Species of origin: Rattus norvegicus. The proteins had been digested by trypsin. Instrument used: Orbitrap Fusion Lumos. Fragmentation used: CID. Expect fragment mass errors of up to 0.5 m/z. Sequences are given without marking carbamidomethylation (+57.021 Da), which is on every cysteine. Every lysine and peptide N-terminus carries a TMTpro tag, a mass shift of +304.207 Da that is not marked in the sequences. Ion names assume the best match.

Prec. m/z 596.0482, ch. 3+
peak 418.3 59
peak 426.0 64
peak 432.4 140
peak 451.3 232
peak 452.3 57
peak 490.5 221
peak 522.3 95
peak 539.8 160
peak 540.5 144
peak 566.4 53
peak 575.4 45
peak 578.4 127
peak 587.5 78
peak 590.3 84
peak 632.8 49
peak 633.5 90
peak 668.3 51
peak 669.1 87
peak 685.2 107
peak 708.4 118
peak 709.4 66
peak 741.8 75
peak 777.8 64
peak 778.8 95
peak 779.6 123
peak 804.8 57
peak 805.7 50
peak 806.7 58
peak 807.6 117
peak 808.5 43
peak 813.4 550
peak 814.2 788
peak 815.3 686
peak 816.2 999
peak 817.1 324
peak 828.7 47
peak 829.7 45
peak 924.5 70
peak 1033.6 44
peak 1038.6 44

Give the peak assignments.
451.3 → y1 +K
522.3 → y2 +A
708.4 → y4 +DA
807.6 → y5 +V
685.2 → y7^2 +KE
418.3 → b1 +L
426.0 → b2^2 +K
490.5 → b3^2 +E
539.8 → b4^2 +V
575.4 → y3-H2O
590.3 → parent-H2O^3
452.3 → y1 13C
709.4 → y4 13C
808.5 → y5 13C

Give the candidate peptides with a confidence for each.
LKEVDAAK (confidence 99%)

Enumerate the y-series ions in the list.
y1, y2, y4, y5 and y7.